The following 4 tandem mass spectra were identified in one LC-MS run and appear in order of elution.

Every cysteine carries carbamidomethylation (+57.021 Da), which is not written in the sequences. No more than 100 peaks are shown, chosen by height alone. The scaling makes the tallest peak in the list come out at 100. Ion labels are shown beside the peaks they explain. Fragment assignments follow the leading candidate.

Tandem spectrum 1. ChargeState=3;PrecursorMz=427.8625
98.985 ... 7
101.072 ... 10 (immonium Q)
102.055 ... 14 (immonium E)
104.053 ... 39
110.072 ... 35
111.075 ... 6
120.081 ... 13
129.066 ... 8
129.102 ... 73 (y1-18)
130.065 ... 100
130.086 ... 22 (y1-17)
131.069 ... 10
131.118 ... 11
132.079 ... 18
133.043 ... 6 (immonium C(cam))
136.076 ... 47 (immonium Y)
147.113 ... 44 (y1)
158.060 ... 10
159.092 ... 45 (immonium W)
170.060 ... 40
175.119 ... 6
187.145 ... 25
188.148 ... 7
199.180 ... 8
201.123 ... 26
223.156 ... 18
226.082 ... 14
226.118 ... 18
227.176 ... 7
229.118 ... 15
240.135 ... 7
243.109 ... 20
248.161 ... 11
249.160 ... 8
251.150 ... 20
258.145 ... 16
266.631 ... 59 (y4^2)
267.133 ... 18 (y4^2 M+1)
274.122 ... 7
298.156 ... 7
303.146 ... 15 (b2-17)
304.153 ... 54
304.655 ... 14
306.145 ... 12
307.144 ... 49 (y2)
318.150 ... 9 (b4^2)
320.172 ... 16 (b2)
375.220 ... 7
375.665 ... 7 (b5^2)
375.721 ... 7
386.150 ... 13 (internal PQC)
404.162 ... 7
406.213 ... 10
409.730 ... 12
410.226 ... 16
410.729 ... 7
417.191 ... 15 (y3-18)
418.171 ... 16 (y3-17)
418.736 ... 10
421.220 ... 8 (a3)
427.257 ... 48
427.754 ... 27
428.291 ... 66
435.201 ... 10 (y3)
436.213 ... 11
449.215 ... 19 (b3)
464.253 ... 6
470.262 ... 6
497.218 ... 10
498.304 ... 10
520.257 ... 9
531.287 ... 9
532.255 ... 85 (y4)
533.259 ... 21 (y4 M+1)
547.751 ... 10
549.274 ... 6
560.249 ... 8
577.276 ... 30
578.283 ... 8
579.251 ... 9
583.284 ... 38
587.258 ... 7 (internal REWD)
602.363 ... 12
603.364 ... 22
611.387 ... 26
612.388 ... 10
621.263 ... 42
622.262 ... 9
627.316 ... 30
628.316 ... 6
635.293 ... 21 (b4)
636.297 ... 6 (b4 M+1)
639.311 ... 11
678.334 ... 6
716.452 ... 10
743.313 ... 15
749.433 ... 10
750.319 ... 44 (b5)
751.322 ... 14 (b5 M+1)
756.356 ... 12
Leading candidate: YREWDPQCK (0.99)
Calculated monoisotopic mass: 1280.5608 Da | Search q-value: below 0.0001 | Protein match: RRM domain-containing protein (NEZAVI_LOCUS10256, A0A9P0HG39) | Observed mass: 1280.566 Da

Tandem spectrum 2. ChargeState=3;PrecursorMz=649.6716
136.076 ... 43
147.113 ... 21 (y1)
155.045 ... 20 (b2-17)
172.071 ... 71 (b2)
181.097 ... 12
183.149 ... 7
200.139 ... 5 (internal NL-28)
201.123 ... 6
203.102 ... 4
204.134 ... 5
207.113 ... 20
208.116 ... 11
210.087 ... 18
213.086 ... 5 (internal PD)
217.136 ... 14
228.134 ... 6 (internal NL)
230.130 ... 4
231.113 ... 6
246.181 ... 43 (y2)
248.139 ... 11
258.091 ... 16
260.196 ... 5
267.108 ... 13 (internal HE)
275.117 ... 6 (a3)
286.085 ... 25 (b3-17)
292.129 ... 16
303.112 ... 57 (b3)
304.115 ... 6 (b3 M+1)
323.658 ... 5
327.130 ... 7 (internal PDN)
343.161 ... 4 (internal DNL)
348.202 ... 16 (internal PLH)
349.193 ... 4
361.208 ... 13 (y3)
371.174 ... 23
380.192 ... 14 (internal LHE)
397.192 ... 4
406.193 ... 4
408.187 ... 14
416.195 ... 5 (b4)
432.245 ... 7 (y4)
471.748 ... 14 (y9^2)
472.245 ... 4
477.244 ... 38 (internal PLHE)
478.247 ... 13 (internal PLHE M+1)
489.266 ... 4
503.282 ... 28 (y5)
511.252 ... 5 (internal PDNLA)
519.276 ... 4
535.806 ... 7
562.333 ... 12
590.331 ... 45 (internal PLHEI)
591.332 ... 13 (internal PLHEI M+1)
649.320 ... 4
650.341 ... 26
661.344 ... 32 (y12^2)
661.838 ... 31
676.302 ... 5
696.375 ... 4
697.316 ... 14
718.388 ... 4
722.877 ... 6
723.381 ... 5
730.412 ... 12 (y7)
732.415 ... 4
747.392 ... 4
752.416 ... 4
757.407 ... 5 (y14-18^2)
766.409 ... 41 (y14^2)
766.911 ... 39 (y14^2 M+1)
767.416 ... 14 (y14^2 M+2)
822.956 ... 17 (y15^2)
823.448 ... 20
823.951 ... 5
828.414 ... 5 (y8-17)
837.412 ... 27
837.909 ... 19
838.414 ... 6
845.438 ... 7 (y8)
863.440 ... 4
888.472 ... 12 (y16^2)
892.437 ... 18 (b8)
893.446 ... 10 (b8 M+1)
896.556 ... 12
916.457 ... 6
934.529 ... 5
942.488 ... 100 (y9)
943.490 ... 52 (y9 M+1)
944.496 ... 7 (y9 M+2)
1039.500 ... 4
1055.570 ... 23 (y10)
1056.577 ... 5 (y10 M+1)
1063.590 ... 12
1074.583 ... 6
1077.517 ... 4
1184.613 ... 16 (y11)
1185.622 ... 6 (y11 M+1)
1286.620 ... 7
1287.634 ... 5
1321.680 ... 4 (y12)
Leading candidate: GNMIPLHEIPDNLAADVK (0.99)
Calculated monoisotopic mass: 1945.9931 Da | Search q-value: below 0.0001 | Protein match: Nucleoprotein TPR (NEZAVI_LOCUS8676, A0A9P0MNP3) | Observed mass: 1945.993 Da

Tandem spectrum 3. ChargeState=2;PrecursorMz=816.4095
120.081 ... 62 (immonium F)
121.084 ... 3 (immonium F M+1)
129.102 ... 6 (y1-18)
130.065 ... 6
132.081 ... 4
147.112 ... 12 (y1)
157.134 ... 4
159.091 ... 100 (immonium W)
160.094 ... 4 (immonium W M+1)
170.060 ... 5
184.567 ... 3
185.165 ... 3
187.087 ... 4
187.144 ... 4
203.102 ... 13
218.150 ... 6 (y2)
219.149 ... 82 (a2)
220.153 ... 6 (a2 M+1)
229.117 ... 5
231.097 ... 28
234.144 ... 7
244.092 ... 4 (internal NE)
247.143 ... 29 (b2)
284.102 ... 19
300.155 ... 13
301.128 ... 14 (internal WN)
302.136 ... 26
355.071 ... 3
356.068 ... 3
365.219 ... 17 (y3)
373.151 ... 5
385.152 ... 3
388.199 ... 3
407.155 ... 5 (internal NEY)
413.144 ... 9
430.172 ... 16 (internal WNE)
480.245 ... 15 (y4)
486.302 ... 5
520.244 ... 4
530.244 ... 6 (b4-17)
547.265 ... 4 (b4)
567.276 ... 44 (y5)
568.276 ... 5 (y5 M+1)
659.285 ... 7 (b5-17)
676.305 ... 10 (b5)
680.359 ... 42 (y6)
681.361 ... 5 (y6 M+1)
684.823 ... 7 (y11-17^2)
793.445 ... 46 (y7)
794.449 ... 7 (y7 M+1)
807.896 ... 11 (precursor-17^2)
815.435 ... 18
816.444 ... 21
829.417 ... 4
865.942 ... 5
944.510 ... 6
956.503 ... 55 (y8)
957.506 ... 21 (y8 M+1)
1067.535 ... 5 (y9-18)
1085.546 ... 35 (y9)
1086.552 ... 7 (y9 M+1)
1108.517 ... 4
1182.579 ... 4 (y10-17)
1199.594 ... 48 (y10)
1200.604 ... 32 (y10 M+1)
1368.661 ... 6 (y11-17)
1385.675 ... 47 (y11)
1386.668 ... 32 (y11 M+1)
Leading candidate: FVWNEYLLSDFAK (0.99)
Calculated monoisotopic mass: 1630.8031 Da | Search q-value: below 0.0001 | Protein match: Phosphatidylinositol-3-phosphatase SAC1 (NEZAVI_LOCUS3756, A0A9P0EAR4) | Observed mass: 1630.804 Da

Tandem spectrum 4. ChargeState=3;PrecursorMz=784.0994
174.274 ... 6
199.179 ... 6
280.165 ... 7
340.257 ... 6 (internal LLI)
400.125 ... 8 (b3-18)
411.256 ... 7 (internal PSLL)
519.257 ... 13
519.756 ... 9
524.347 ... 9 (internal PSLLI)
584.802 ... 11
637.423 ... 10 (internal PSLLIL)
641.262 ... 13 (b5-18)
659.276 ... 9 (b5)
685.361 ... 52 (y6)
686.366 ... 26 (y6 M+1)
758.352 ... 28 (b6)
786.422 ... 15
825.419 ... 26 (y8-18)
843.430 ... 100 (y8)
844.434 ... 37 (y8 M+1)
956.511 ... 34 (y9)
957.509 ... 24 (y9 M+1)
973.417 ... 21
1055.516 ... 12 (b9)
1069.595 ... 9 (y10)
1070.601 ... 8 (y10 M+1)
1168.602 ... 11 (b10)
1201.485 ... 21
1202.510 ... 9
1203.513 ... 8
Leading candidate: EQCQIVPSLLILLGTPGENIR (0.90)
Calculated monoisotopic mass: 2349.2726 Da | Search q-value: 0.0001 | Protein match: HEAT repeat-containing protein 1 (NEZAVI_LOCUS5637, A0A9P0H440) | Observed mass: 2349.276 Da

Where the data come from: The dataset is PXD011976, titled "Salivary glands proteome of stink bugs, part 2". The sample was obtained from Nezara viridula. The sample: material: salivary glands; sex and stage: mature female; extract: soluble protein extract, trypsin digest. The proteins had been digested by trypsin. Instrument = Q Exactive Plus.